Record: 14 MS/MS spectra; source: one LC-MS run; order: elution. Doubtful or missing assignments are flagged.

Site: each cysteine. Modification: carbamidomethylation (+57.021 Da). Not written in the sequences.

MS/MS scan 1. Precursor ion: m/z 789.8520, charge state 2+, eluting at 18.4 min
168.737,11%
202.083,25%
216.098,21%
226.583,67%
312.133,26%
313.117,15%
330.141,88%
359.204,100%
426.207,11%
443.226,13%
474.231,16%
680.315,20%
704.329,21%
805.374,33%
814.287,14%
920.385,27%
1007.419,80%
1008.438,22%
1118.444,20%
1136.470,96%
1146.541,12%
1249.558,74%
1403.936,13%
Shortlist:
1. NSQIESDTTEDPSR (0.99)
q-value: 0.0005
Order not fixed by the main ion series: N1-S2, T9-E10, P12-R14
Identified fragments: y3 (359.204), y4 (474.231), y6 (704.329), y7 (805.374), y8 (920.385), y9 (1007.419), y10 (1136.470), y11 (1249.558), b2 (202.083), b3 (330.141), b4 (443.226), y12-H2O++ (680.315), b3-H2O (312.133), b3-NH3 (313.117), int(SQ) (216.098)

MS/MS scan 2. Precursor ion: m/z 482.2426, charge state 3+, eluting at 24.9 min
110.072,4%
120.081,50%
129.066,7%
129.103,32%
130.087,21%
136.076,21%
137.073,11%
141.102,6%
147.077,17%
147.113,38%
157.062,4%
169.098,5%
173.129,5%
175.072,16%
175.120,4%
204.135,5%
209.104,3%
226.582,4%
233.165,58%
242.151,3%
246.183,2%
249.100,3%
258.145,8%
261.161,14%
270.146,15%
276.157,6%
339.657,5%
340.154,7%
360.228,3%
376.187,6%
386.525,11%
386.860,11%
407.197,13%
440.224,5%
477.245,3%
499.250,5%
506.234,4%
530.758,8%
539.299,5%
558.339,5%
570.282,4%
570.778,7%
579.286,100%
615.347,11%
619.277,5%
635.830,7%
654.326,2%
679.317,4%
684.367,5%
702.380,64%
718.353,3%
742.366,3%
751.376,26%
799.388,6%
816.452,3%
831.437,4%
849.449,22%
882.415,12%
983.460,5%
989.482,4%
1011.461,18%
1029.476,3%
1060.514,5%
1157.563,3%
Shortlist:
1. SSIPADRVPDMEK (0.99)
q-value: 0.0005
Order not fixed by the main ion series: D6-R7, P9-D10
Identified fragments: y1 (147.113), y2 (276.157), y3 (407.197), y5 (619.277), y6 (718.353), y8 (989.482), y9 (1060.514), y9++ (530.758), y10 (1157.563), y10++ (579.286), y10+++ (386.525), y11++ (635.830), b2 (175.072), y1-H2O (129.103), y1-NH3 (130.087), y2-H2O (258.145), y10-H2O++ (570.282), y10-NH3++ (570.778), b2-H2O (157.062), b3-H2O (270.146), a2 (147.077), int(PADR) (440.224), int(PADRV) (539.299), y10+++ isotope (386.860)

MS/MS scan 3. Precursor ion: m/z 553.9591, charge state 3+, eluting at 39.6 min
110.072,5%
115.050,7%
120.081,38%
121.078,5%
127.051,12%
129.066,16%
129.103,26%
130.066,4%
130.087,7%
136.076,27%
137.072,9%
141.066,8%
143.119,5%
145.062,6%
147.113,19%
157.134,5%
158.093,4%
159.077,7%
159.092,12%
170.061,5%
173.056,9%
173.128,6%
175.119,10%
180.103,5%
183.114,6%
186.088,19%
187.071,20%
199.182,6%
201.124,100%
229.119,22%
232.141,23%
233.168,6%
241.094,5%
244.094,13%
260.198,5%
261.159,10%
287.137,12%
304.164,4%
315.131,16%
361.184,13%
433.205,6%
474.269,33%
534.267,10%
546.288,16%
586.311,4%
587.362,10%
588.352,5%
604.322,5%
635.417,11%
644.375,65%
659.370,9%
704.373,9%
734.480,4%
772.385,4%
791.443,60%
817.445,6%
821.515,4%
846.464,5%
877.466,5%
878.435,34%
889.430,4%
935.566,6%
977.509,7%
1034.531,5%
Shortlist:
1. GKIDSN[Deamidated]GVASALLEER (0.80)
Identified fragments: y1 (175.119), y2 (304.164), y3 (433.205), y4 (546.288), y5 (659.370), y7 (817.445), b8 (772.385), y1-NH3 (158.093), y2-NH3 (287.137)

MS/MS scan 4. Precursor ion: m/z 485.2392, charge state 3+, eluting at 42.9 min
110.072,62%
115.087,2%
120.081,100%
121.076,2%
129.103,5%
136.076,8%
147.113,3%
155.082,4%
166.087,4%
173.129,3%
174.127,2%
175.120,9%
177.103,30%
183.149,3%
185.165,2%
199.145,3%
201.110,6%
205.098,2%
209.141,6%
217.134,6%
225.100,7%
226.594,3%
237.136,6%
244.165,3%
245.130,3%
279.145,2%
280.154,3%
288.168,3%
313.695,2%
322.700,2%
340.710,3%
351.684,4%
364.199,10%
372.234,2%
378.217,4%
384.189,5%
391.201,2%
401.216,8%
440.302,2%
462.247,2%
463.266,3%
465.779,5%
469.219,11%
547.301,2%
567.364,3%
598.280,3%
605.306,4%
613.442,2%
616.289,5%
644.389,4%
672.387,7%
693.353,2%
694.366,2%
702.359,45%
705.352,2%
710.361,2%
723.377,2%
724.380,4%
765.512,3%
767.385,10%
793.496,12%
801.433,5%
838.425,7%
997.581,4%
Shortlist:
1. HSPFFAGYRPQF (0.95)
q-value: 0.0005
Order not fixed by the main ion series: H1-S2, P3-F4, P10-Q11
Identified fragments: y1 (166.087), y3 (391.201), y4 (547.301), y5 (710.361), y6 (767.385), y7 (838.425), b2 (225.100), b4 (469.219), b5 (616.289), b5-H2O (598.280), int(PF-CO) (217.134), int(PF) (245.130), imm(H) (110.072), imm(F) (120.081), imm(Y) (136.076)

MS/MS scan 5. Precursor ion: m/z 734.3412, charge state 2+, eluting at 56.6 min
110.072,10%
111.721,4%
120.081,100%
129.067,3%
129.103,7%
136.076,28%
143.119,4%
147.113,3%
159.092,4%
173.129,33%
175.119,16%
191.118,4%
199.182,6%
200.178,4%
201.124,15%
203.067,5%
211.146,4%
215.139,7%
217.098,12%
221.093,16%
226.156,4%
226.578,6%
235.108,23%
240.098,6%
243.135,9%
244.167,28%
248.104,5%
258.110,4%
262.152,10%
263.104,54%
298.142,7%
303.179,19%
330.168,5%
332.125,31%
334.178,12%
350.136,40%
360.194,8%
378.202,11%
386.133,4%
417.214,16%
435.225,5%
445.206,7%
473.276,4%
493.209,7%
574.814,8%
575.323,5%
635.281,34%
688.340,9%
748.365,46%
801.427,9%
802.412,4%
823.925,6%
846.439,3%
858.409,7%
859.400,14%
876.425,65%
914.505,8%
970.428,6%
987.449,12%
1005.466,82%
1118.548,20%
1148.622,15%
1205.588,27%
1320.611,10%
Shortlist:
1. FDSLEQLD[Dehydrated]EFSR (0.70)
2. FDSLEQLDE[Dehydrated]FSR (0.15)
Protein: Cytochrome b559 subunit alpha (psbE, P56779)
Identified fragments (top candidate): y1 (175.119), y2 (262.152), y5 (635.281), y6 (748.365), y7 (876.425), y8 (1005.466), y9 (1118.548), y10 (1205.588), y11 (1320.611), b2 (263.104), b3 (350.136), y7-H2O (858.409), y7-NH3 (859.400), y8-H2O (987.449), b3-H2O (332.125), b4-H2O (445.206), a2 (235.108), int(SL-CO) (173.129), int(SL) (201.124), int(DS) (203.067), int(LE-CO) (215.139), int(EQ-H2O) (240.098), int(LE) (243.135), int(EQ) (258.110), int(SLE) (330.168), imm(F) (120.081)

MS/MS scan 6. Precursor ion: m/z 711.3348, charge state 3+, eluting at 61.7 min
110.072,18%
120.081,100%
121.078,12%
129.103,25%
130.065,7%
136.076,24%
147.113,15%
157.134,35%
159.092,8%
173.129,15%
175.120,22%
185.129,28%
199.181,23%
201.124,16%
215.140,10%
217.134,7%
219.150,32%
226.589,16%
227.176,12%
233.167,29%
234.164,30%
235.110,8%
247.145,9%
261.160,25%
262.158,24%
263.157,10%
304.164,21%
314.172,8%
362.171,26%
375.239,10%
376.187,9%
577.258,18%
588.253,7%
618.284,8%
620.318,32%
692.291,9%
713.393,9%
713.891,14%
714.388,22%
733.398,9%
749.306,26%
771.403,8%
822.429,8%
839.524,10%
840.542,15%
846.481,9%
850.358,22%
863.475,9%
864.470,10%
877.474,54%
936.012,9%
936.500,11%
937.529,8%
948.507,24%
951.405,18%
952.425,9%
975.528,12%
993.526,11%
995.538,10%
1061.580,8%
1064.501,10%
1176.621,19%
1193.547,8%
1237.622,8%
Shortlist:
1. ALEAFGSYVELTTGDASDER at M+1 (0.99)
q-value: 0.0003
Order not fixed by the main ion series: A1-L2, A4-V9, A16-D18
Identified fragments: y1 (175.120), y2 (304.164), y5 (577.258), y6 (692.291), y7 (749.306), y8 (850.358), y9 (951.405), y10 (1064.501), y11 (1193.547), b2 (185.129), b3 (314.172), a2 (157.134), imm(F) (120.081), imm(Y) (136.076)

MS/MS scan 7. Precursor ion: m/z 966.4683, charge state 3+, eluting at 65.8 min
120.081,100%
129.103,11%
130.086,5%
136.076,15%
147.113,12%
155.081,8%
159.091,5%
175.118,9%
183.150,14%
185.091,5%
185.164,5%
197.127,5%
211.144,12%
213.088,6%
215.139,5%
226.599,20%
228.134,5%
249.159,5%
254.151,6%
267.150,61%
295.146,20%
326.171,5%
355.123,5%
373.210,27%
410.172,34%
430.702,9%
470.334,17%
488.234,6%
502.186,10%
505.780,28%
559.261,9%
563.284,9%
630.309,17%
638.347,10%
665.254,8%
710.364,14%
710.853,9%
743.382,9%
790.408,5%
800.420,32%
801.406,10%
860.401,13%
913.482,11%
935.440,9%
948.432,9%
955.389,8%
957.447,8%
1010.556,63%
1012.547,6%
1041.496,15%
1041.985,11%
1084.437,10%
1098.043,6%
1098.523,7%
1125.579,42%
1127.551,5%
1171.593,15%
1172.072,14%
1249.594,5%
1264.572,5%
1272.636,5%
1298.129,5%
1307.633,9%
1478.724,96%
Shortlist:
1. DGEPGVFIAEAVRPSENFETNDYAIR at M+1 (0.60)
Identified fragments: y1 (175.118), y18++ (1041.496), y19++ (1098.043), y20++ (1171.593), y23++ (1298.129), b14-H2O++ (710.853), imm(F) (120.081), imm(Y) (136.076)

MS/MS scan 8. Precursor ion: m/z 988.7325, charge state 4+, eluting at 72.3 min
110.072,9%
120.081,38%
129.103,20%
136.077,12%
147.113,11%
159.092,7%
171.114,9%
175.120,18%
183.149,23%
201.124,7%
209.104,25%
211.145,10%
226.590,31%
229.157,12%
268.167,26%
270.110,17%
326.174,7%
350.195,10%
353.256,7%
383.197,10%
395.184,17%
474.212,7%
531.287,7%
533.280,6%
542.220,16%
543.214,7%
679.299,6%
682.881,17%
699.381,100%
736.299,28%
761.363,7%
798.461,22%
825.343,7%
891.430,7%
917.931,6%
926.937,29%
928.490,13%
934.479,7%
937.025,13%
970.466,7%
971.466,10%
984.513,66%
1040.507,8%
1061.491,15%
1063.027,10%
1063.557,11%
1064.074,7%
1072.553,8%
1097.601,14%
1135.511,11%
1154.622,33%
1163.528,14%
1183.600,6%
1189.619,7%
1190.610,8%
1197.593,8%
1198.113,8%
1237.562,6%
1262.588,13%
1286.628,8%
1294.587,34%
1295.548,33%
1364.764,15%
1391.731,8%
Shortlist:
1. AHWM[Oxidation]PGEPRPAYLDGSAPGDFGFDPLGLGEVPANLER (0.85)
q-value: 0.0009
Protein: Chlorophyll a-b binding protein 6, chloroplastic (LHCA1, Q01667)
Order not fixed by the main ion series: A1-H2, P5-E7, P8-A17, P18-D20, F21-G22, F23-D24, P25-L26, G29-E30, P32-A33, N34-E36
Identified fragments: y1 (175.120), y4 (531.287), y6 (699.381), y6++ (350.195), y7 (798.461), y9 (984.513), y10 (1097.601), y11 (1154.622), y13 (1364.764), y13++ (682.881), b2 (209.104), b3 (395.184), b4 (542.220), b7 (825.343), b17++ (926.937), b20++ (1061.491), b22++ (1163.528), b24++ (1294.587), b17-H2O++ (917.931), int(LG) (171.114), int(PL-CO) (183.149), int(PL) (211.145), int(PLG) (268.167), int(PGD) (270.110), int(DPL) (326.174), int(DPLG) (383.197), imm(H) (110.072), imm(F) (120.081), imm(Y) (136.077), imm(W) (159.092)

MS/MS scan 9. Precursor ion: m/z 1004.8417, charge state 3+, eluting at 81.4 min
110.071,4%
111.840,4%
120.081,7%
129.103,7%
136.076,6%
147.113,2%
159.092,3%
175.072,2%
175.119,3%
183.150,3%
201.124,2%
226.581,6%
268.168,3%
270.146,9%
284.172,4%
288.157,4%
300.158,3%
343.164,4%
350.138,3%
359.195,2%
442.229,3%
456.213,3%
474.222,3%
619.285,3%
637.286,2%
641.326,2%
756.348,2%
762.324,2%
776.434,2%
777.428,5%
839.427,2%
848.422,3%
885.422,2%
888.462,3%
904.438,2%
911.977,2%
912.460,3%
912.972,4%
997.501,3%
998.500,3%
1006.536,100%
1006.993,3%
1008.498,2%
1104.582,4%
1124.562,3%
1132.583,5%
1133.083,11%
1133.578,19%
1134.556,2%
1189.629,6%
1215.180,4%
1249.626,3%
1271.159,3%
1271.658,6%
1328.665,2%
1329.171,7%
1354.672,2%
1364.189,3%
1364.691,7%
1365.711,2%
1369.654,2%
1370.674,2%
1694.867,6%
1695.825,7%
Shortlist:
1. SSIADYIGGDLVKPDIGQWLQDVEEHK (0.90)
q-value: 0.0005
Protein: NAD(P)H-quinone oxidoreductase subunit N, chloroplastic (ndhN, Q9LVM2)
Order not fixed by the main ion series: I7-W19, L20-Q21, V23-E25
Identified fragments: y1 (147.113), y2 (284.172), y5 (641.326), y6 (756.348), y8 (997.501), b2 (175.072), b3 (288.157), b4 (359.195), b5 (474.222), b6 (637.286), y1-H2O (129.103), y24-NH3++ (1354.672), b3-H2O (270.146), b5-H2O (456.213), imm(H) (110.071), imm(Y) (136.076), imm(W) (159.092), y8 isotope (998.500)

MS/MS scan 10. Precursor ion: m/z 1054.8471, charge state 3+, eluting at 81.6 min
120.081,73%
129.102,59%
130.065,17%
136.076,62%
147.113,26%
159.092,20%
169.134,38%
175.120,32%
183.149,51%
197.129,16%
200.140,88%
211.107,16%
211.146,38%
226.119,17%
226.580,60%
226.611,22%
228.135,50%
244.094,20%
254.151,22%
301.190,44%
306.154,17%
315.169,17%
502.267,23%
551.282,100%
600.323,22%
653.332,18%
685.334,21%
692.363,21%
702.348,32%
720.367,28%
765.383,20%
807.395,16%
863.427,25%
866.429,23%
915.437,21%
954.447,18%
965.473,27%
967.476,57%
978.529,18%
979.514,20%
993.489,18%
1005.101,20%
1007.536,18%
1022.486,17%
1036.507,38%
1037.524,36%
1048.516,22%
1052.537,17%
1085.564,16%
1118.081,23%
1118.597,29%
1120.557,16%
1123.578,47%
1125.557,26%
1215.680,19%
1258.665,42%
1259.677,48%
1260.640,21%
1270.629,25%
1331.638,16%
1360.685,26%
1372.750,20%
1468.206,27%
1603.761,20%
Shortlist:
1. NLSESLSDEELNKVFGEFGVTTSCVIMR at M+1 (0.70)
2. NLSESLSDEELN[Deamidated]KVFGEFGVTTSCVIMR (0.15)
Identified fragments (top candidate): y1 (175.120), y2 (306.154), y6 (765.383), y7 (866.429), y8 (967.476), y10 (1123.578), y11 (1270.629), y14 (1603.761), b2 (228.135), b3 (315.169), y19-NH3++ (1085.564), b2-NH3 (211.107), a2 (200.140), prec-H2O+++ (1048.516), imm(F) (120.081)

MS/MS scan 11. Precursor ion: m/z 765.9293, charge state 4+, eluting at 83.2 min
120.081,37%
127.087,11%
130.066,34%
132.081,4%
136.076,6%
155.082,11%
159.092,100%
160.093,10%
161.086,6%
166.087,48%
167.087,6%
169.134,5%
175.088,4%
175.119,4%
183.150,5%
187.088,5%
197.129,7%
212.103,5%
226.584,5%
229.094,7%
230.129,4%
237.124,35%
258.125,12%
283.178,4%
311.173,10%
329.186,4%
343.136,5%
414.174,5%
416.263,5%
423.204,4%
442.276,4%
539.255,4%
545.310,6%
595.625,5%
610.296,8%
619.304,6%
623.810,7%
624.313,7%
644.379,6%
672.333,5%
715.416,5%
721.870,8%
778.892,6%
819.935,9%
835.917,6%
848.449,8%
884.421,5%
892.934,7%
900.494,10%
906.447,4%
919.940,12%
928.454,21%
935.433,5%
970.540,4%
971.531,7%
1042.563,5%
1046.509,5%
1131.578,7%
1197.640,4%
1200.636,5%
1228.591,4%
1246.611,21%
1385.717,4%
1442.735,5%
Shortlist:
1. AASVIAAGLAVGLASIGPGVGQGTAAGQAVEGIAR (0.90)
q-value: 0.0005
Order not fixed by the main ion series: A1-V4, I5-I16, P18-V20, G21-Q22, G23-T24, G27-Q28, G32-A34
Identified fragments: y1 (175.119), y4 (416.263), y5 (545.310), y6 (644.379), y7 (715.416), y9 (900.494), y10 (971.531), y11 (1042.563), y13 (1200.636), y15 (1385.717), y18++ (819.935), y19++ (848.449), b4 (329.186), b3-H2O (212.103), b4-H2O (311.173)

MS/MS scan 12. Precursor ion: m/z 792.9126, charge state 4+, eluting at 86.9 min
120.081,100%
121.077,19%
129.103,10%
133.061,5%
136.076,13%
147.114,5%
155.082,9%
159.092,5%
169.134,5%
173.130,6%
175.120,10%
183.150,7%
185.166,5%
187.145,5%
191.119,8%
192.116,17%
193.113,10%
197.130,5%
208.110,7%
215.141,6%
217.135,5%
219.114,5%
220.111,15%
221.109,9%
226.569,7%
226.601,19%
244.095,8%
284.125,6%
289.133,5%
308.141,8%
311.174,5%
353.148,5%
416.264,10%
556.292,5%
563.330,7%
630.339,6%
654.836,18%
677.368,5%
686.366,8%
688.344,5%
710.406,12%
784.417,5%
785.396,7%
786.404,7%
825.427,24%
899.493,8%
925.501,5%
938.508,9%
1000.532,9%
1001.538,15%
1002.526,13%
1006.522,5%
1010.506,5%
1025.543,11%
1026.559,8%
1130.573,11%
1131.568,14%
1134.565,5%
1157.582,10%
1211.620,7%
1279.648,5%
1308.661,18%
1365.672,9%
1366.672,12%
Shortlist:
1. TDKIKDEDIVTLVDQFPGQ[Deamidated]SIDFFGALR (0.85)
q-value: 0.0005
Order not fixed by the main ion series: T1-V10, T11-L12, V13-F16, G18-Q19, G25-L27
Identified fragments: y1 (175.120), y4 (416.264), y5 (563.330), y6 (710.406), y7 (825.427), y8 (938.508), y9 (1025.543), y11 (1211.620), y12 (1308.661), y12++ (654.836), y18++ (1006.522), b12++ (686.366), b12-H2O++ (677.368), b14-H2O++ (784.417), int(PGQ[Deamidated]) (284.125), imm(F) (120.081)

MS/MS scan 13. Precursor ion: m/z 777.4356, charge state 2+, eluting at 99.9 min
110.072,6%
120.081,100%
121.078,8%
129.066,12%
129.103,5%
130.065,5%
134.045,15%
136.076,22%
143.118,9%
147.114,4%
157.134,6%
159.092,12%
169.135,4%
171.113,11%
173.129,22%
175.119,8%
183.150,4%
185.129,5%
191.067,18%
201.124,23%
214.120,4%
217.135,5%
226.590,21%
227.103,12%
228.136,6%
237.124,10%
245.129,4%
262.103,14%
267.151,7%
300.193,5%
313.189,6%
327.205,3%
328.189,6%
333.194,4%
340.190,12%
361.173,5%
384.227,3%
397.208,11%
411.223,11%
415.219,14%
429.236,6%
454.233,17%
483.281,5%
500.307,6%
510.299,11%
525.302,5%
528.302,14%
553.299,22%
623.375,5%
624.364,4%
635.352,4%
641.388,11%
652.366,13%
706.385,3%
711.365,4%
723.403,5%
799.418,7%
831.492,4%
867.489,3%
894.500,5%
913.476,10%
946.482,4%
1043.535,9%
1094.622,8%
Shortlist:
1. SLVDLLPEINVVAGD (0.99)
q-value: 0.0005
Order not fixed by the main ion series: S1-L2, P7-E8, I9-N10
Identified fragments: y1 (134.045), y2 (191.067), y3 (262.103), y4 (361.173), y9 (913.476), b2 (201.124), b3 (300.193), b4 (415.219), b5 (528.302), b6 (641.388), b8 (867.489), b10 (1094.622), b4-H2O (397.208), b5-H2O (510.299), b6-H2O (623.375), a2 (173.129), a5 (500.307), int(VAG) (228.136), int(NVV) (313.189), int(INV) (327.205), int(LVD) (328.189), int(LPE) (340.190), int(NVVA) (384.227), int(PEIN) (454.233), int(PEINV) (553.299), int(PEINVV) (652.366)

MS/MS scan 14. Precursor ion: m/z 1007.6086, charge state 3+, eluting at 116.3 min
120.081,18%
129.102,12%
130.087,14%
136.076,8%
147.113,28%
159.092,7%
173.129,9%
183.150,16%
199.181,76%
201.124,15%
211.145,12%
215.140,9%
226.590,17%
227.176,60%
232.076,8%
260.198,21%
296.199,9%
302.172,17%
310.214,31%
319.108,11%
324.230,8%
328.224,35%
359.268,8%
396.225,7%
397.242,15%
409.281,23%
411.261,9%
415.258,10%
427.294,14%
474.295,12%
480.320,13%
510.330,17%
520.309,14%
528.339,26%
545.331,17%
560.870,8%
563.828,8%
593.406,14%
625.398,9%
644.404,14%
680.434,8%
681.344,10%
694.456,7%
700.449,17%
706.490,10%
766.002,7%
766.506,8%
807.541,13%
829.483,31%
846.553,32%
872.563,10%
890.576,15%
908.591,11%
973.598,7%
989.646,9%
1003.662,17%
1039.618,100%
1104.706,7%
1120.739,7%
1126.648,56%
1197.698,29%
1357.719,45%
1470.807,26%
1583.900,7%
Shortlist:
1. IITVTPLIGVILTTLLCASPIGQVADVLK at M+2 (0.99)
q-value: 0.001
Order not fixed by the main ion series: L7-G9, V10-I11, L12-T14, P20-I21, G22-Q23
Identified fragments: y1 (147.113), y2 (260.198), y3 (359.268), y4 (474.295), y5 (545.331), y6 (644.404), y8 (829.483), y10 (1039.618), y10++ (520.309), y11 (1126.648), y11++ (563.828), y12 (1197.698), y13 (1357.719), y14 (1470.807), y15 (1583.900), b2 (227.176), b3 (328.224), b4 (427.294), b5 (528.339), b6 (625.398), b9 (908.591), b11 (1120.739), y1-H2O (129.102), y1-NH3 (130.087), b3-H2O (310.214), b4-H2O (409.281), b5-H2O (510.330), b9-H2O (890.576), b10-H2O (989.646), a2 (199.181), int(TV-CO) (173.129), int(PL-CO) (183.150), int(TV) (201.124), int(PL) (211.145), int(IT) (215.140), int(CA) (232.076), int(TVT) (302.172), int(CAS) (319.108), int(PLI) (324.230), int(PIGQ) (396.225), int(VTPL) (411.261), int(ITVT) (415.258), int(PLIGV) (480.320), int(PLIGVI) (593.406)

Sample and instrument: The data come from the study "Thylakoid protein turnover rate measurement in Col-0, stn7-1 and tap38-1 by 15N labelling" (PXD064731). The sample material stems from Arabidopsis thaliana. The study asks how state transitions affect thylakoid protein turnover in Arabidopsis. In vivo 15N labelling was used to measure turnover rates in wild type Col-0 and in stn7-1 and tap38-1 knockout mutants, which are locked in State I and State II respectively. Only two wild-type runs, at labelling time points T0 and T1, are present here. Sample conditions: strain: Col-0; genotype: wild type; treatment: 15N metabolic labelling. Cleavage enzyme: trypsin. These are HCD spectra acquired on Orbitrap Exploris 240.